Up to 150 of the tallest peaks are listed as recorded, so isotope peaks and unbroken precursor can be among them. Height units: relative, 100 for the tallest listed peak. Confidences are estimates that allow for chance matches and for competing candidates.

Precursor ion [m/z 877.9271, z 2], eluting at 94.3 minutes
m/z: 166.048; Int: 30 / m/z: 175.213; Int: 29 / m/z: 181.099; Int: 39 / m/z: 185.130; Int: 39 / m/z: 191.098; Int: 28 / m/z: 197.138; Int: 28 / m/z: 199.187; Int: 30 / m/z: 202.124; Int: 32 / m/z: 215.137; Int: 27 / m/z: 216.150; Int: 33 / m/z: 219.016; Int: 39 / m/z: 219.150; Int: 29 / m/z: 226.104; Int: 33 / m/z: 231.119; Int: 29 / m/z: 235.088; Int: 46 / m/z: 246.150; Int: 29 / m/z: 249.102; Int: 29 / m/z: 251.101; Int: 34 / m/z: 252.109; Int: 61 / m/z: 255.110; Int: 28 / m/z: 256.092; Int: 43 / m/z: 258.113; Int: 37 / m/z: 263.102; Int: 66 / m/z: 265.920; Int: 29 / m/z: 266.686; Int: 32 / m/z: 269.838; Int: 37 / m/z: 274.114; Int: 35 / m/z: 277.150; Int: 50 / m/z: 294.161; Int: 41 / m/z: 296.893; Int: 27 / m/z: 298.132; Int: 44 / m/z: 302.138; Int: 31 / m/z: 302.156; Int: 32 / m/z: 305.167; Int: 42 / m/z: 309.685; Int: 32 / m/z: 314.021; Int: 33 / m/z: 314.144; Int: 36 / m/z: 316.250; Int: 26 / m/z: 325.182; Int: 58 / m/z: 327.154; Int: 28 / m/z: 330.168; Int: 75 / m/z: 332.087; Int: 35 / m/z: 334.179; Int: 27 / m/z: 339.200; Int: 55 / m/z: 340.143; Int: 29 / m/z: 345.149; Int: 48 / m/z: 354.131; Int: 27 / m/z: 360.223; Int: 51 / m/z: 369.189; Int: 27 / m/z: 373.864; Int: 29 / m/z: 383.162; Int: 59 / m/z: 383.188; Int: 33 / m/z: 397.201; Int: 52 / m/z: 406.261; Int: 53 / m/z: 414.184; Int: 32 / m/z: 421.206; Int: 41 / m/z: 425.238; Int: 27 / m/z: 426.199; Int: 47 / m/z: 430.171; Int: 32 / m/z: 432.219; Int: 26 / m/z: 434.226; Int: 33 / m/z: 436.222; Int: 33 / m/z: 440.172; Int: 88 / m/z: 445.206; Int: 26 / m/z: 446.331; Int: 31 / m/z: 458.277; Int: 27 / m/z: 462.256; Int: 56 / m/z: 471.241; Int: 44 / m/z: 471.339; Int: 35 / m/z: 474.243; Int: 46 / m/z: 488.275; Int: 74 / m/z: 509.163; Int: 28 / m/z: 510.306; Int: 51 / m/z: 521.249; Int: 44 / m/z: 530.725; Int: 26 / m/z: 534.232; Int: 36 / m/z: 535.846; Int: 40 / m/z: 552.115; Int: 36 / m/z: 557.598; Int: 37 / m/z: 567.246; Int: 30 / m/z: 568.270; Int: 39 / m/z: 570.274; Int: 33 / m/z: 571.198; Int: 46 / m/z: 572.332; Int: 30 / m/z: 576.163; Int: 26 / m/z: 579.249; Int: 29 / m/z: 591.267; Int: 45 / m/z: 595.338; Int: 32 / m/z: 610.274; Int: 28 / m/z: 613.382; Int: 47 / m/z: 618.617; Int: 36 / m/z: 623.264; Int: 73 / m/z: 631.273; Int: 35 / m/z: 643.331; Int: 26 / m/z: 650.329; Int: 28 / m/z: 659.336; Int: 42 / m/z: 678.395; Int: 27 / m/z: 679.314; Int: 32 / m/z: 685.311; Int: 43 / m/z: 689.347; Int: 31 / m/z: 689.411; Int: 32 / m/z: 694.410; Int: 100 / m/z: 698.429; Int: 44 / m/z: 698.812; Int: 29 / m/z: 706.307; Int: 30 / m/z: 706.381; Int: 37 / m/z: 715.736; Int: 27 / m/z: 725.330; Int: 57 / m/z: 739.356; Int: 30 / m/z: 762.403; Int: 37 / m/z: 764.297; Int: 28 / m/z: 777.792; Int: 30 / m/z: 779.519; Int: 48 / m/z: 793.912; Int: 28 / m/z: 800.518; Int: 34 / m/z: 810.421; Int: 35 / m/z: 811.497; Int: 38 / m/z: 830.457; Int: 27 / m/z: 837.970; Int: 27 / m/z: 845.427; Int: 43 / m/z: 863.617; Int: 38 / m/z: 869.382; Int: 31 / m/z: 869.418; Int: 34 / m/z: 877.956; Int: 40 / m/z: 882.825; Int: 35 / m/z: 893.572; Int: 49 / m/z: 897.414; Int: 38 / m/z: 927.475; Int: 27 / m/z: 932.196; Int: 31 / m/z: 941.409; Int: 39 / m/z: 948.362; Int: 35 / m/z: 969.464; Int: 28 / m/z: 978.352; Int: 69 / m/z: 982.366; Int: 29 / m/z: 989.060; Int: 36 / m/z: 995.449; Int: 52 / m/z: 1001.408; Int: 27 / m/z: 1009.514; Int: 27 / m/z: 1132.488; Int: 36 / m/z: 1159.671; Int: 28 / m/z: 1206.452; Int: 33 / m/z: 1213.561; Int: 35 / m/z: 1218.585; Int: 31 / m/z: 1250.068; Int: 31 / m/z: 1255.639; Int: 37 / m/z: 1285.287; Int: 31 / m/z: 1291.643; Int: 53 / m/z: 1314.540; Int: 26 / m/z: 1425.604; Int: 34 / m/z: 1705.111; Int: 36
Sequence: no reliable match
Measured neutral mass: 1753.840 Da

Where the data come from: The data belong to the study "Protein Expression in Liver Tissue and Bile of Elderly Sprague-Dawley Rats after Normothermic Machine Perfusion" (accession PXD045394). Sample origin: Rattus norvegicus. Sample conditions: strain: Sprague-Dawley; material: liver tissue. Protease for the digest: trypsin. The instrument was impact II.